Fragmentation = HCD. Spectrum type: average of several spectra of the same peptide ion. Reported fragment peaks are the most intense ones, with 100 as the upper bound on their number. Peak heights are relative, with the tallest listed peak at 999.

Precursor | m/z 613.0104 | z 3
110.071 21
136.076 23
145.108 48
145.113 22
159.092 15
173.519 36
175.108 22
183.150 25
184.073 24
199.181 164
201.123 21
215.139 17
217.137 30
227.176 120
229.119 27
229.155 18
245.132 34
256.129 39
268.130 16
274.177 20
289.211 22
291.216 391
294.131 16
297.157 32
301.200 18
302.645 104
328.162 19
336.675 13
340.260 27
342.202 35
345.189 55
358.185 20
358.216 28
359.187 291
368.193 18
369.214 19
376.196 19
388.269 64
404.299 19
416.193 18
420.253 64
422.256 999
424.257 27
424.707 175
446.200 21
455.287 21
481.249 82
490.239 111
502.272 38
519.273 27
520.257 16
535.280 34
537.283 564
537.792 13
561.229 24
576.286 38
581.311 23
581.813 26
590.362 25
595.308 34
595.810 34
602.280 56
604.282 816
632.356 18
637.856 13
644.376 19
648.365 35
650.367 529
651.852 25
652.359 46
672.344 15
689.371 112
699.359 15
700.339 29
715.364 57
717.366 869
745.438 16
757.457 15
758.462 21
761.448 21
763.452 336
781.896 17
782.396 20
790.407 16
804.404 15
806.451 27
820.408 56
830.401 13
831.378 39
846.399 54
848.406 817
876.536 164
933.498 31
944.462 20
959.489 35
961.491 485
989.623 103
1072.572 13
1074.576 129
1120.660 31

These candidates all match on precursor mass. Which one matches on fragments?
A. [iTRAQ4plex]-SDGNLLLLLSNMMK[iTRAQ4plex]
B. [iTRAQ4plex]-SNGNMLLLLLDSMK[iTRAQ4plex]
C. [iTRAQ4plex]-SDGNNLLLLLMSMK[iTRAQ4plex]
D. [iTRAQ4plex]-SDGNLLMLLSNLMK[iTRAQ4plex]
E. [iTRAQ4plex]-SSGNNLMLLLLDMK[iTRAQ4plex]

E, peptide [iTRAQ4plex]-SSGNNLMLLLLDMK[iTRAQ4plex]. Matched b and y ions stand at 2 for A, 3 for B, 2 for C, 2 for D and 15 for E.

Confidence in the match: high
Ion assignments: y1 +K[iTRAQ4plex] (291.216) | y2 +M (422.256) | y3 +D (537.283) | y4 +L (650.367) | y5 +L (763.452) | y6 +L (876.536) | y7 +L (989.623) | y8 +M (1120.660) | b3 +[iTRAQ4plex]-SSG (376.196) | b4 +N (490.239) | b5 +N (604.282) | b6 +L (717.366) | b7 +M (848.406) | b8 +L (961.491) | b9 +L (1074.576) | y3-H2O (519.273) | y3-NH3 (520.257) | y4-H2O (632.356) | y5-H2O (745.438) | b3-H2O (358.185) | b6-H2O (699.359) | b6-NH3 (700.339) | b7-H2O (830.401) | b7-NH3 (831.378) | b8-NH3 (944.462) | a5 (576.286) | a6 (689.371) | a7 (820.408) | a8 (933.498) | internal LL-CO (199.181) | internal LD-CO (201.123) | internal LM-CO (217.137) | internal LL (227.176) | internal LD (229.119) | internal LM (245.132) | internal LLL (340.260) | internal LLD (342.202) | internal LML (358.216) | internal LLLD (455.287) | intact tag (145.108)